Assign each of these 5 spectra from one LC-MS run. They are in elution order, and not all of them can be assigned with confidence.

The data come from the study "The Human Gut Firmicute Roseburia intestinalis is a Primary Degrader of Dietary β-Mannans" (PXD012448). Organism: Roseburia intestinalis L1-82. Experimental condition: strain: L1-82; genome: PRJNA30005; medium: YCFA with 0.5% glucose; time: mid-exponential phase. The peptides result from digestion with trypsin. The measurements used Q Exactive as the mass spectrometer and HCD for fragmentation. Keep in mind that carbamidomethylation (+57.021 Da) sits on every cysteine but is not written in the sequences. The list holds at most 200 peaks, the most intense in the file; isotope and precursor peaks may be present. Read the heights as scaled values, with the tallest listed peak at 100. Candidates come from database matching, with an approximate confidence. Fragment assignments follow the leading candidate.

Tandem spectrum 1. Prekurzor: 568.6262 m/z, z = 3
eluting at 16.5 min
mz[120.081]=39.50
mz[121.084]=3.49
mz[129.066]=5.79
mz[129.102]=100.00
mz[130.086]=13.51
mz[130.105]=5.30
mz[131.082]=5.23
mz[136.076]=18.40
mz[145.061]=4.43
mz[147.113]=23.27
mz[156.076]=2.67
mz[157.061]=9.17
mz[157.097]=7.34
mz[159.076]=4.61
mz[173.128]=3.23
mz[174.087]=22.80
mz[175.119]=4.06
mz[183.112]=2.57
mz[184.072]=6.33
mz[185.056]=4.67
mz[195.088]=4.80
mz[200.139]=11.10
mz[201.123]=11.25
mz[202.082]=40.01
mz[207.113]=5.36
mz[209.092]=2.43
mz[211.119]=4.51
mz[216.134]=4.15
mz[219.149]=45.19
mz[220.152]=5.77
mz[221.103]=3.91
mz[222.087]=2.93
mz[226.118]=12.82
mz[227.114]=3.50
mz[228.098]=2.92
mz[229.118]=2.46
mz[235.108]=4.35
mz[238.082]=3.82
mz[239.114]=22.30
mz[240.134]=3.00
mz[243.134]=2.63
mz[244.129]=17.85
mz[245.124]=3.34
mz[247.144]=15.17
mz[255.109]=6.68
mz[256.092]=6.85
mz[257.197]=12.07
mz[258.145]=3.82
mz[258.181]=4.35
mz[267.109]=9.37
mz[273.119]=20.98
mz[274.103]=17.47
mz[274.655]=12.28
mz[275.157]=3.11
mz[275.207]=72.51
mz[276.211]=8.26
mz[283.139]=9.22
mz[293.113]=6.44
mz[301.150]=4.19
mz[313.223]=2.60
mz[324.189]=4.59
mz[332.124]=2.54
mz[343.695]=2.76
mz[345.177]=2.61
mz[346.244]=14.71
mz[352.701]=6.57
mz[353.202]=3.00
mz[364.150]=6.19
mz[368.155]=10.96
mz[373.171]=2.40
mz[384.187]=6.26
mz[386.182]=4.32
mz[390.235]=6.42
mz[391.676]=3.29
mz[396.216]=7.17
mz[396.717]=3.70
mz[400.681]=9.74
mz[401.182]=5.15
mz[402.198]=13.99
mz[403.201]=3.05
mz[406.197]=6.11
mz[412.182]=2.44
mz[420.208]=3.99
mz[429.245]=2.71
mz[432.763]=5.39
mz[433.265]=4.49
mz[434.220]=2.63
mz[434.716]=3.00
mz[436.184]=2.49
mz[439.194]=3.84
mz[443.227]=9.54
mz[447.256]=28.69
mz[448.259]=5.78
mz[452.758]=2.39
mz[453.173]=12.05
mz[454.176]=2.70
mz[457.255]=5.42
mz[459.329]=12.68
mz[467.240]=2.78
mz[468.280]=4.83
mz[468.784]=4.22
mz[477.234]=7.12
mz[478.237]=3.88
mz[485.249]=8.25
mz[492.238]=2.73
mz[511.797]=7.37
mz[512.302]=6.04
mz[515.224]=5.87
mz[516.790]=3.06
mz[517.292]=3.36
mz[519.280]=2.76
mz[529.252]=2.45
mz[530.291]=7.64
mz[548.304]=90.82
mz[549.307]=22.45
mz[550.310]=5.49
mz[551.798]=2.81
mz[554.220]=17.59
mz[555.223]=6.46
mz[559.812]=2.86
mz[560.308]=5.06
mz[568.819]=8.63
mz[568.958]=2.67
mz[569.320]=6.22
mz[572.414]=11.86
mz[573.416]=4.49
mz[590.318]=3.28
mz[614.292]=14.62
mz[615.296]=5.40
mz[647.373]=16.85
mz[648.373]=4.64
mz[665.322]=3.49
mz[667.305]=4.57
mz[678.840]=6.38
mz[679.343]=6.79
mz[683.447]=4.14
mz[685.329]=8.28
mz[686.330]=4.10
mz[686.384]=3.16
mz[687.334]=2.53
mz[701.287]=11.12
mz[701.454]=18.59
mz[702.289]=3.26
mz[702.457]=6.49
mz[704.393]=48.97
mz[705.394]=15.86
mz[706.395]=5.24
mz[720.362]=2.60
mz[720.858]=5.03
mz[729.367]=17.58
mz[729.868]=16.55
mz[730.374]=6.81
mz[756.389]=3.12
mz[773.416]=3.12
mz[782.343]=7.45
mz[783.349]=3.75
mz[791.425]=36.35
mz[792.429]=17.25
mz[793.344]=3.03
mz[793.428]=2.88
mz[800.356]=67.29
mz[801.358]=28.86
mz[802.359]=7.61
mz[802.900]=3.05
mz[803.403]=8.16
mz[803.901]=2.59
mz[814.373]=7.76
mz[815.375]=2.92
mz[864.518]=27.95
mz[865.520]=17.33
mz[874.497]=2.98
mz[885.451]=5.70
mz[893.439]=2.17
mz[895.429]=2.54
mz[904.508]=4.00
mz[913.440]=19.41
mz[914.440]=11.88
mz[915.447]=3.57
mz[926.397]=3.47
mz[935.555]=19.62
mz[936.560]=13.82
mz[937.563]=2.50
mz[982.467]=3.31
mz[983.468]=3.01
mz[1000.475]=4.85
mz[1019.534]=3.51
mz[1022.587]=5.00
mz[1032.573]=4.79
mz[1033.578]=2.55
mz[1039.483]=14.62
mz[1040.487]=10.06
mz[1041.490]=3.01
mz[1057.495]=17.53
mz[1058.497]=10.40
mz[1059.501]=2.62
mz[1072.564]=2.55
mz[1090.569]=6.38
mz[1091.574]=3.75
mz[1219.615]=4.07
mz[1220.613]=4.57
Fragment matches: -
Candidate sequences: none found

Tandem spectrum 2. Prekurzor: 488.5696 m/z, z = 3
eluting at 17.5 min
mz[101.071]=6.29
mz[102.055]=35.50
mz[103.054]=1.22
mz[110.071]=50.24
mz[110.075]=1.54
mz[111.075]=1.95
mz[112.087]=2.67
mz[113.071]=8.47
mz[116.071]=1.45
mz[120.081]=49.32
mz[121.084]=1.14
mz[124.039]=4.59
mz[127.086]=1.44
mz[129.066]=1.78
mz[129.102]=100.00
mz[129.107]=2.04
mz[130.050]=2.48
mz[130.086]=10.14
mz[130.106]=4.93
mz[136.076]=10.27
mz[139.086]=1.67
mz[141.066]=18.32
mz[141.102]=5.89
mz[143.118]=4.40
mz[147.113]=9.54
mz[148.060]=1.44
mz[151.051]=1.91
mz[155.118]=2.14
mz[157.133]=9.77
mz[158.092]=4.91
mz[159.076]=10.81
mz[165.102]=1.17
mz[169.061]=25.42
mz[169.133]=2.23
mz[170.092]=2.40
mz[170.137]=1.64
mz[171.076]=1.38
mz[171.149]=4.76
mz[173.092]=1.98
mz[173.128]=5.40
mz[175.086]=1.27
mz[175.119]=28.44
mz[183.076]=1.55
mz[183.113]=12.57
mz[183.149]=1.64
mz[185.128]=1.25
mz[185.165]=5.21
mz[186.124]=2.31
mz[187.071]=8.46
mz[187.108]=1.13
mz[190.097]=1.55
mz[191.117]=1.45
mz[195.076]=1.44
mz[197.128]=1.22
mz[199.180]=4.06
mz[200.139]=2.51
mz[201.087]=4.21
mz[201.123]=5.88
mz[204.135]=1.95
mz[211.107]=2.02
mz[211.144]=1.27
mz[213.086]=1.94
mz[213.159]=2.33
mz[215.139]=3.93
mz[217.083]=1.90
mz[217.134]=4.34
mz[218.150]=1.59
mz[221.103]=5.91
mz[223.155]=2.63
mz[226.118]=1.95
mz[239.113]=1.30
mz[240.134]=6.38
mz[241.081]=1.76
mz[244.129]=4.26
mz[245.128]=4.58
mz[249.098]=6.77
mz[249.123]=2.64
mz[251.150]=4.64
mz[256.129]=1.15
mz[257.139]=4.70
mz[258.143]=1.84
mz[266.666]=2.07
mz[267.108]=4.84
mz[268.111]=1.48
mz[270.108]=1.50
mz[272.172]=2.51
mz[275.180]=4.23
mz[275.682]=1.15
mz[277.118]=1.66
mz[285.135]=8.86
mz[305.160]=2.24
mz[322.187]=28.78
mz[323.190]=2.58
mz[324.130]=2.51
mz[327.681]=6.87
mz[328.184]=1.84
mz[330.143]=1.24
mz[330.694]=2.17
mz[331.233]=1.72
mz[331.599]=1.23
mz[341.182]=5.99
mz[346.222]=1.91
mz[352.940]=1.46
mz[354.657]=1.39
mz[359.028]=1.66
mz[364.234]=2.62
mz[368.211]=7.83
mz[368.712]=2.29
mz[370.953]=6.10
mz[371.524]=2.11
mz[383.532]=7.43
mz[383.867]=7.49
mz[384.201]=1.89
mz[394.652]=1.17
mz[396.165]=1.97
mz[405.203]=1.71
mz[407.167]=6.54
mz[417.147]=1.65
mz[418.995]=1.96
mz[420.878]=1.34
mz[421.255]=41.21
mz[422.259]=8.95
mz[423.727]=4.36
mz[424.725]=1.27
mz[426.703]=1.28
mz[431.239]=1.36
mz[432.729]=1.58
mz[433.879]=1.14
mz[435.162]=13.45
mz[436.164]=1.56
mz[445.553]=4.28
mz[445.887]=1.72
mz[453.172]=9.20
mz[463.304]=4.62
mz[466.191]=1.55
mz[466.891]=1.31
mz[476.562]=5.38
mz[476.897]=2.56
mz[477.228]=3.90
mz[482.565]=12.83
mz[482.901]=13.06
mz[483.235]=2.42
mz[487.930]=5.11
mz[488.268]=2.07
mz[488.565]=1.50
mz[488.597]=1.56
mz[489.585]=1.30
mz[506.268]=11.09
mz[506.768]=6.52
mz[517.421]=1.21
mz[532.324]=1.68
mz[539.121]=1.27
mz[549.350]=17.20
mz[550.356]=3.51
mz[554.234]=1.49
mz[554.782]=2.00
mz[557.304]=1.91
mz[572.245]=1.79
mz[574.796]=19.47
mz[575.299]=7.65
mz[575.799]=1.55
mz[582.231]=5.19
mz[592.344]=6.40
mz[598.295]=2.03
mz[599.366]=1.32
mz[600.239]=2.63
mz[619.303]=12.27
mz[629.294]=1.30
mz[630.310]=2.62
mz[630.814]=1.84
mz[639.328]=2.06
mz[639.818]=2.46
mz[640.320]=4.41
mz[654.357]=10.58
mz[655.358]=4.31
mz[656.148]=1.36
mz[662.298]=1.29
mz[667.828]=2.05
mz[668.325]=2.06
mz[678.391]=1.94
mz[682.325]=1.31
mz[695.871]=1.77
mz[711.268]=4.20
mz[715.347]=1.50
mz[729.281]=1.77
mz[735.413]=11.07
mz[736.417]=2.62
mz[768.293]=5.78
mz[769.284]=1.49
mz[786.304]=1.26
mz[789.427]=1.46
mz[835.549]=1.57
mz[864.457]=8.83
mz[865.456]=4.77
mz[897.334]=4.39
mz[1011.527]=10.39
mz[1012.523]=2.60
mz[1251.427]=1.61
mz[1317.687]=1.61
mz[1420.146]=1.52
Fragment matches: -
Candidate sequences: unknown

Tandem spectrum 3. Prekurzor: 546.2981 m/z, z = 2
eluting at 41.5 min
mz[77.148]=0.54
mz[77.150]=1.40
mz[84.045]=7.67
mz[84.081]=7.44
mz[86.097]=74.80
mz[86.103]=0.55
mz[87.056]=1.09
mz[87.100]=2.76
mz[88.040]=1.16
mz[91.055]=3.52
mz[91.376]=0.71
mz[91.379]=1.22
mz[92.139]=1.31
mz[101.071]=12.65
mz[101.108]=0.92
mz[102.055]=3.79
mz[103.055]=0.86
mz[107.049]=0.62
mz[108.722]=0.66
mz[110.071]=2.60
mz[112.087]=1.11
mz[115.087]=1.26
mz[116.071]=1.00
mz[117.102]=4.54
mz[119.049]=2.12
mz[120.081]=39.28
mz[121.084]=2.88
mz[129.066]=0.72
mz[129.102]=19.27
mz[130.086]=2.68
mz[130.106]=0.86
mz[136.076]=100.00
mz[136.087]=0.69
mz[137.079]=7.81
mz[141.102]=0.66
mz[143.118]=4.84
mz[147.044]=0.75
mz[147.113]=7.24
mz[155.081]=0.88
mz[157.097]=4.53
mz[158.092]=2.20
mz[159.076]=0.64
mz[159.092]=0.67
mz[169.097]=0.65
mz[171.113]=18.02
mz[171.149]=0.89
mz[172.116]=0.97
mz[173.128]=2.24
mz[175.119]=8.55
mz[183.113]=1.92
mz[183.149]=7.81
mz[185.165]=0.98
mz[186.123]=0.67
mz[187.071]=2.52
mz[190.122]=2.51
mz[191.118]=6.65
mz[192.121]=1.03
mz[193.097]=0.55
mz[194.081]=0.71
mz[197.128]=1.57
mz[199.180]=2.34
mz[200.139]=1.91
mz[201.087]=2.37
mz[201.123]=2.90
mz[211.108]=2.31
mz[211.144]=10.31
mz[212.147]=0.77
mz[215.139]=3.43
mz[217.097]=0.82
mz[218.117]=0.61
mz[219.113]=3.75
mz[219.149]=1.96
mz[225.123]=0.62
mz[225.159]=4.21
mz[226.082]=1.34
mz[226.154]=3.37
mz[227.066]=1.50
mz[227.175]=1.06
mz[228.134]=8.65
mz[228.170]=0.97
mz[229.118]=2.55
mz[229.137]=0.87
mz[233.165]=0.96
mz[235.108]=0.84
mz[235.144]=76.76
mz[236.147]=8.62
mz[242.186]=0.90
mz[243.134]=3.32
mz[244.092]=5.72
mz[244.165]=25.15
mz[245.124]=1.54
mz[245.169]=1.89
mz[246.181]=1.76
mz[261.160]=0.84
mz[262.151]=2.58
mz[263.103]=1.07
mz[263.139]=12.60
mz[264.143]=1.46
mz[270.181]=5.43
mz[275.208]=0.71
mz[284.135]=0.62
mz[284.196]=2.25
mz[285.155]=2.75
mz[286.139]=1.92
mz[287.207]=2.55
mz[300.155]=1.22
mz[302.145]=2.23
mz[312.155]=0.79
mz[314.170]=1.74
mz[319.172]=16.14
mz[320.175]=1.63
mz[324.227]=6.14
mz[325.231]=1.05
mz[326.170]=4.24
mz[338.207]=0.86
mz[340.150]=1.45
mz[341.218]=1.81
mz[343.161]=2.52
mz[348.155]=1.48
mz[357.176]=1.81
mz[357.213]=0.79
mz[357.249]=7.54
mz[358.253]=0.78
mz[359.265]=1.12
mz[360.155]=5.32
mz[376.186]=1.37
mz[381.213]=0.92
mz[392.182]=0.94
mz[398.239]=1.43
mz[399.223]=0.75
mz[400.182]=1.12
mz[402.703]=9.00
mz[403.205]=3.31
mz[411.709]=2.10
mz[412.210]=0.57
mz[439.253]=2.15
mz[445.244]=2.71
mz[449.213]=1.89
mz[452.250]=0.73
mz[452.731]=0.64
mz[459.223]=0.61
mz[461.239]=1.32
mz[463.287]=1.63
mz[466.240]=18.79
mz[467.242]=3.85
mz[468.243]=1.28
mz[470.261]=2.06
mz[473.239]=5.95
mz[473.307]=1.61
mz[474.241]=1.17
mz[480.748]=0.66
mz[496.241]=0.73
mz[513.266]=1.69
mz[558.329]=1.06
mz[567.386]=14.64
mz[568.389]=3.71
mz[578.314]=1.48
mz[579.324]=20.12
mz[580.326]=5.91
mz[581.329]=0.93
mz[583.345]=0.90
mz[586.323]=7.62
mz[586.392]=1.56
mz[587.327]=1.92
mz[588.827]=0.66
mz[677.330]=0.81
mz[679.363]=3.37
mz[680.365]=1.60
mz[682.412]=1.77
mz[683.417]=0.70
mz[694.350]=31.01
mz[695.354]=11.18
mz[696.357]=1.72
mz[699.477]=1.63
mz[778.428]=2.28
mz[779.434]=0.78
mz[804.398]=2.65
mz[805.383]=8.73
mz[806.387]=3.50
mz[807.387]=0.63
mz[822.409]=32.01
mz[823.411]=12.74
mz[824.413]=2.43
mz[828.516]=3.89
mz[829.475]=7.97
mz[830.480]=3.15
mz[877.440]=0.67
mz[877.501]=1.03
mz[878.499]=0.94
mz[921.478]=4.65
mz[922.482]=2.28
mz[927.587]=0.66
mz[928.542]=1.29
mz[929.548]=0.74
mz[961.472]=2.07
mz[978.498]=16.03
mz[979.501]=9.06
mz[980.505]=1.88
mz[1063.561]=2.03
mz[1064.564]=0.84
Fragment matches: 175.119 y1, 466.240 y4, 171.113 b2, 341.218 b4, 158.092 y1-17, 449.213 y4-17, 452.731 y8-17^2, 480.748 y9-18^2, 143.118 a2, 228.134 int. GAV, 84.045 Imm-E-18, 86.097 Imm-L/I, 102.055 Imm-E, 112.087 Imm-R-17, 136.076 Imm-Y, 87.100 Imm-L/I M+1, 137.079 Imm-Y M+1, 172.116 b2 M+1, 229.137 int. GAV M+1, 467.242 y4 M+1, 468.243 y4 M+2
Candidate sequences:
#1 IGAVREAGYR - 40%
#2 IGVAREAGYR - 10%
Two adjacent residues could be the other way round.
Probably co-isolated: FAELLGEVVTDSTKK (3+), giving 147.113 y1, 219.113 b2, 275.208 y2, 348.155 b3, 461.239 b4, 463.287 y4, 578.314 y5, 679.363 y6, 778.428 y7, 877.501 y8, 1063.561 y10

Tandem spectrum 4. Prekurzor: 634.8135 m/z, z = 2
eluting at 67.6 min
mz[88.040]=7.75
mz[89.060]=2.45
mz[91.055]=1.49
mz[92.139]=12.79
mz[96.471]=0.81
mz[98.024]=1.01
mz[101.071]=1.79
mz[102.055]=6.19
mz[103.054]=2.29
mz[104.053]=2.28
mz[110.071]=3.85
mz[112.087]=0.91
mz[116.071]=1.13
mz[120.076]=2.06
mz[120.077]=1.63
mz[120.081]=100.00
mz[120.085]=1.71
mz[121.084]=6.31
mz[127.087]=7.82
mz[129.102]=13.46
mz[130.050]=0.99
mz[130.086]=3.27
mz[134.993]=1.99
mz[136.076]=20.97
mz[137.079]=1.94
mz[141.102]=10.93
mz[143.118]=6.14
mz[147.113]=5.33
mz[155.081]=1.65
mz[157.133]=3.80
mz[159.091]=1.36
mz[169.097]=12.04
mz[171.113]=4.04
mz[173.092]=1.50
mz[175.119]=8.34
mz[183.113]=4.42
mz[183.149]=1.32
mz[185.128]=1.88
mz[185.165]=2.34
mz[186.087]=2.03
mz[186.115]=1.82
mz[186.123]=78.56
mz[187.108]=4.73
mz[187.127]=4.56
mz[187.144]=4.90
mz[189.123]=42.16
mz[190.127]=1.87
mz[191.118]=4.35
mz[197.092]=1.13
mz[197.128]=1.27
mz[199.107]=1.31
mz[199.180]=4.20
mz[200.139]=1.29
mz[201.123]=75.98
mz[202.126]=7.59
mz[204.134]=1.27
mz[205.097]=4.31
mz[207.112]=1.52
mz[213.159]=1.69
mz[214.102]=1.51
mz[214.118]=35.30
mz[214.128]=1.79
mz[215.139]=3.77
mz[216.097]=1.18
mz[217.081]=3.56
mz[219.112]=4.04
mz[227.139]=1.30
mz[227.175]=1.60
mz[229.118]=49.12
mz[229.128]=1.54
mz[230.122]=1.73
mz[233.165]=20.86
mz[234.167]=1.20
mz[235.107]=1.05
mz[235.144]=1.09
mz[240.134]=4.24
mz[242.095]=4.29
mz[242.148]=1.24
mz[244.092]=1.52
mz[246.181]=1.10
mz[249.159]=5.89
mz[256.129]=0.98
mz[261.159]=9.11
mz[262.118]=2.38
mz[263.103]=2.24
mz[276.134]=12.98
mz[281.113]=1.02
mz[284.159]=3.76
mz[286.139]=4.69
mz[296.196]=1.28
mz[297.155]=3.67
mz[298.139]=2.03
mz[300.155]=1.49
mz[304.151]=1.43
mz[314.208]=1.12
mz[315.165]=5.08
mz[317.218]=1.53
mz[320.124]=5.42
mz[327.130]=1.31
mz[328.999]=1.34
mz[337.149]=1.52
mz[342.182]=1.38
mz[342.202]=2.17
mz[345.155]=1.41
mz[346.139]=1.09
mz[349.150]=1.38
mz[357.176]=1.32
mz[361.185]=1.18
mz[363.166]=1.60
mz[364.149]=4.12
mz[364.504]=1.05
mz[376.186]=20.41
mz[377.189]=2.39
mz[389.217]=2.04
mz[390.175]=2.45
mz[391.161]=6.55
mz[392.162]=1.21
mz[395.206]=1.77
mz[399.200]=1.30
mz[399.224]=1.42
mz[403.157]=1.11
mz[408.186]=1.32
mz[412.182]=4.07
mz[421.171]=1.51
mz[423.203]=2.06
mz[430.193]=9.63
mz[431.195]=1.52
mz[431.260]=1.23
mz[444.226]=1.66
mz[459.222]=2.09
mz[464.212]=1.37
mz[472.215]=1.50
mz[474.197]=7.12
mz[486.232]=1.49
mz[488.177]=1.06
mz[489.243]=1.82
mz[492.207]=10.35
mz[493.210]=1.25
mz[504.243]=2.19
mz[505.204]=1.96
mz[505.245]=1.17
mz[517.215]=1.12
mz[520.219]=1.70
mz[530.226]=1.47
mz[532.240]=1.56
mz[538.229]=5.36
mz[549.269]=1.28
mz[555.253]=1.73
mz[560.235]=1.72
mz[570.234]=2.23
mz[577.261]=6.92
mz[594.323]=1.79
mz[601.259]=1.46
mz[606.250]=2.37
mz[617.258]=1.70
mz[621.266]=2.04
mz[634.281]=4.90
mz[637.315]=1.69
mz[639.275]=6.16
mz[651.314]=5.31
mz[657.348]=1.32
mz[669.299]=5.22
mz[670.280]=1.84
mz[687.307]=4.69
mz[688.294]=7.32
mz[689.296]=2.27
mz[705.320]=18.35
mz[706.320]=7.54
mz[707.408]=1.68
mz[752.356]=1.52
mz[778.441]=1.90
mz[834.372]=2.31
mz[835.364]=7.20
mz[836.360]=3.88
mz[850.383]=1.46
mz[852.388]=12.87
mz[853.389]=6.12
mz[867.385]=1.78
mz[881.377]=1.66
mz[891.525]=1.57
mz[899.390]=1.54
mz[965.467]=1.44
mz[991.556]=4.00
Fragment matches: -
Candidate sequences: none found

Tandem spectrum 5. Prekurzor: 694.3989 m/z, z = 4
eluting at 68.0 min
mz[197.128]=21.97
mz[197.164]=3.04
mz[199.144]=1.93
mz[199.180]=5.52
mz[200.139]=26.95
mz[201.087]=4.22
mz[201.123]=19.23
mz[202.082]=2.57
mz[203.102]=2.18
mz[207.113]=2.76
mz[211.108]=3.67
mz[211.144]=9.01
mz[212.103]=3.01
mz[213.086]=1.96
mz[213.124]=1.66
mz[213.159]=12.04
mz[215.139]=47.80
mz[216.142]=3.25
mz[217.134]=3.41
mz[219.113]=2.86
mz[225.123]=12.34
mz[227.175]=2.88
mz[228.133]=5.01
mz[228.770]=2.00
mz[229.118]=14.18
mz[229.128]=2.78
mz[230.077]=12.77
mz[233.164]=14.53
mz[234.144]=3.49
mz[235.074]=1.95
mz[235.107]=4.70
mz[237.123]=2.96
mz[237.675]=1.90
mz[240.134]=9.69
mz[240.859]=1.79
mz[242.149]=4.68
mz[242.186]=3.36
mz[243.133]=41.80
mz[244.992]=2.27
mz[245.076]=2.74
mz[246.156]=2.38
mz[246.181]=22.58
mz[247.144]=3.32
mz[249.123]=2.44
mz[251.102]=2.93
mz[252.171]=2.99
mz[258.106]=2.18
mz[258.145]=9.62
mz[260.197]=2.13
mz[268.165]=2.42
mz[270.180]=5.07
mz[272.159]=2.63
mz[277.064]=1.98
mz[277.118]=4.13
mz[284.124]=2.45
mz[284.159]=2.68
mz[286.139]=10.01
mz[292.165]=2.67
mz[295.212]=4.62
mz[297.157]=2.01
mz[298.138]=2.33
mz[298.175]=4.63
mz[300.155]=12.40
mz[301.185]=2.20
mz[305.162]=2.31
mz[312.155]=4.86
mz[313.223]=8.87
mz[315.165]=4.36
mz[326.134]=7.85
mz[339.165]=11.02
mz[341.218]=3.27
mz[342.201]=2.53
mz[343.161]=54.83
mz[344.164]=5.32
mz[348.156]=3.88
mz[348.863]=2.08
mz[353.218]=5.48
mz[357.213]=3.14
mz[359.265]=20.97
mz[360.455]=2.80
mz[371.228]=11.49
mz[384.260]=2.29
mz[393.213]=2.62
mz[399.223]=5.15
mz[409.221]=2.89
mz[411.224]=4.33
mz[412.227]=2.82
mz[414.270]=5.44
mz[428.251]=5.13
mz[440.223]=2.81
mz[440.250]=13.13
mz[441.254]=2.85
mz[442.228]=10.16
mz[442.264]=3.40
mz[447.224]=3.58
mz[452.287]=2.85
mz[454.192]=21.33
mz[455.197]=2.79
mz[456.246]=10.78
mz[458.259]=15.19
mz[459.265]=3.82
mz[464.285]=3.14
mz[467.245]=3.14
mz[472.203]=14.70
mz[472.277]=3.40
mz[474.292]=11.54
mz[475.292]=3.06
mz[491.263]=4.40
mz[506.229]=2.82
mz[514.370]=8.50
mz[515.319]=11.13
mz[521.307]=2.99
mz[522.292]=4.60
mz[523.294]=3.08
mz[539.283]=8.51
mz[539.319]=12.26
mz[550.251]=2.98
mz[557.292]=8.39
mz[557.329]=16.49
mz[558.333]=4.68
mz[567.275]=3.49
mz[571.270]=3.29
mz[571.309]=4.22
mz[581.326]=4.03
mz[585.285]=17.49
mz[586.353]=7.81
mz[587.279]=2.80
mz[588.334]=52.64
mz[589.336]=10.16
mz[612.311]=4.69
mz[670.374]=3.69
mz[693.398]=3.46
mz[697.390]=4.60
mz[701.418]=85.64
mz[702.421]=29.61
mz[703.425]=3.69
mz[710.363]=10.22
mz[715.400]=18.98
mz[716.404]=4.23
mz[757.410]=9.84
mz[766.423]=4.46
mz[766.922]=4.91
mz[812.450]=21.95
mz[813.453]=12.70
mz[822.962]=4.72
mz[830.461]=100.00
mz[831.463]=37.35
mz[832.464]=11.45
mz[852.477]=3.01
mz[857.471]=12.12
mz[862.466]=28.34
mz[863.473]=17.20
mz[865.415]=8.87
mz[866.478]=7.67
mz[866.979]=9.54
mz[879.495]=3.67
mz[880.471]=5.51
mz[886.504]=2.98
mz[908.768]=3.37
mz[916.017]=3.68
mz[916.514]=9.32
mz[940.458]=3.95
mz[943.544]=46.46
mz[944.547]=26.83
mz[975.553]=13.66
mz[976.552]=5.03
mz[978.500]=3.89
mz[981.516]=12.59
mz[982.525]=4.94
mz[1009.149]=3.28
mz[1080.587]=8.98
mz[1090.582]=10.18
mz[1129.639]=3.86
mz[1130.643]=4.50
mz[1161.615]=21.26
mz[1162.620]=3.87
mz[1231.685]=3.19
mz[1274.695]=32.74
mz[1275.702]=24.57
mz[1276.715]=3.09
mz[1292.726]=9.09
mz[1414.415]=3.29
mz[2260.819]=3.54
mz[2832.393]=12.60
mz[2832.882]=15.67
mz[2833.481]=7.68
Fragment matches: -
Candidate sequences: none found
Several fragments fit a peptide of similar m/z: AKLTTAEFIDAIKELSVLELNDLVK (4+), giving 200.139 b2, 246.181 y2, 313.223 b3, 359.265 y3, 414.270 b4, 474.292 y4, 515.319 b5, 586.353 b6, 588.334 y5, 701.418 y6, 715.400 b7, 830.461 y7, 862.466 b8, 943.544 y8, 975.553 b9, 1090.582 b10, 1129.639 y10, 1161.615 b11, 1274.695 b12